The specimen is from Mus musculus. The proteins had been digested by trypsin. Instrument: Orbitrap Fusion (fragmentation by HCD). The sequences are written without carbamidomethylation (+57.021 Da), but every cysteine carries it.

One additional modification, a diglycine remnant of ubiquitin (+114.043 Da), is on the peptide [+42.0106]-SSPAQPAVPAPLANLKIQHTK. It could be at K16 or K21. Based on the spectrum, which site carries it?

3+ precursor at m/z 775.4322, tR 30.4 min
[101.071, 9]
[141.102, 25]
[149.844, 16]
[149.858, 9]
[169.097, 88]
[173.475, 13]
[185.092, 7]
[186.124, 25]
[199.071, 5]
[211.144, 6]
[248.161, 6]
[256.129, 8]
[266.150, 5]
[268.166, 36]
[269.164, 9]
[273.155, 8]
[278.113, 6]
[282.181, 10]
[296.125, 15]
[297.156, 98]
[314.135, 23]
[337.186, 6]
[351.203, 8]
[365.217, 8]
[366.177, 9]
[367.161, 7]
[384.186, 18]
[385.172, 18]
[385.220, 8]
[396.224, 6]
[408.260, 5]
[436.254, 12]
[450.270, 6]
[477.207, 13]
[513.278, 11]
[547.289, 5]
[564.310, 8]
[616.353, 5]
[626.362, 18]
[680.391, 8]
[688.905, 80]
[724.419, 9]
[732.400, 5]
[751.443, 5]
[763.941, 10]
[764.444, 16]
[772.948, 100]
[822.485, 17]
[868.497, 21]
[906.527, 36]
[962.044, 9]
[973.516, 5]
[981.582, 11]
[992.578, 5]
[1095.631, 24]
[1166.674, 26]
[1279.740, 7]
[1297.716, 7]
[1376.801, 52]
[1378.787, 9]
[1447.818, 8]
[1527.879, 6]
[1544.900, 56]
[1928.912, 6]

ion(s): y3 at 385.220, y4 at 513.278 and y5 at 626.362 | fits: K16 | does not fit: K21. The modification sits at K16, so the peptide is [+42.0106]-SSPAQPAVPAPLANLK[+114.0429]IQHTK.

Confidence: very high
Labelled peaks:
248.161	y2
385.220	y3
513.278	y4
626.362	y5
868.497	y6
981.582	y7
1095.631	y8
1166.674	y9
1279.740	y10
1376.801	y11
688.905	y11 2+
1447.818	y12
724.419	y12 2+
1544.900	y13
772.948	y13 2+
822.485	y14 2+
906.527	y16 2+
314.135	b3
385.172	b4
680.391	y11-NH3 2+
1527.879	y13-NH3
763.941	y13-H2O 2+
764.444	y13-NH3 2+
962.044	y17-NH3 2+
199.071	b2-H2O
296.125	b3-H2O
367.161	b4-H2O
141.102	int PA-CO
169.097	int PA
185.092	int SP
211.144	int PL
256.129	int SPA
266.150	int PAP
268.166	int PAV
282.181	int APL
297.156	int PAQ
365.217	int PAVP
384.186	int SPAQ
396.224	int QPAV
436.254	int PAVPA
450.270	int PAPLA
564.310	int PAQPAV
751.443	int PLANLK[+114.0429]
101.071	Imm-Q